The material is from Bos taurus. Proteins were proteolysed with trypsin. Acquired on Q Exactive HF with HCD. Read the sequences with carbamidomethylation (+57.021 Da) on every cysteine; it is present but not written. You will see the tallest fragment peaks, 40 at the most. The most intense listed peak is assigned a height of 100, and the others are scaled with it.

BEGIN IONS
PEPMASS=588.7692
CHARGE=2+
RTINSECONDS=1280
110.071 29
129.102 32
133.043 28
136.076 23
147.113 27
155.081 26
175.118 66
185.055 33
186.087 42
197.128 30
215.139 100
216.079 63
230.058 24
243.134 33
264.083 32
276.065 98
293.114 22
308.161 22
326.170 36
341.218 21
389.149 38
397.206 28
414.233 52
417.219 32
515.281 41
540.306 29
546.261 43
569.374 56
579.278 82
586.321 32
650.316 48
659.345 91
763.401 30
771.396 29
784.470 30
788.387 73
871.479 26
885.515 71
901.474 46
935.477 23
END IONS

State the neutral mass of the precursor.
From (m/z − 1.00728) × 2 we get 1175.524 Da.

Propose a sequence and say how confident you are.
* CDLELEANGR 99%

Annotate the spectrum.
y1: 175.118
y4: 417.219
y5: 546.261
y6: 659.345
y7: 788.387
y8: 901.474
b2: 276.065
b3: 389.149
a1: 133.043

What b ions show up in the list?
b2 and b3.

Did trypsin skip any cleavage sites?
Count: 0.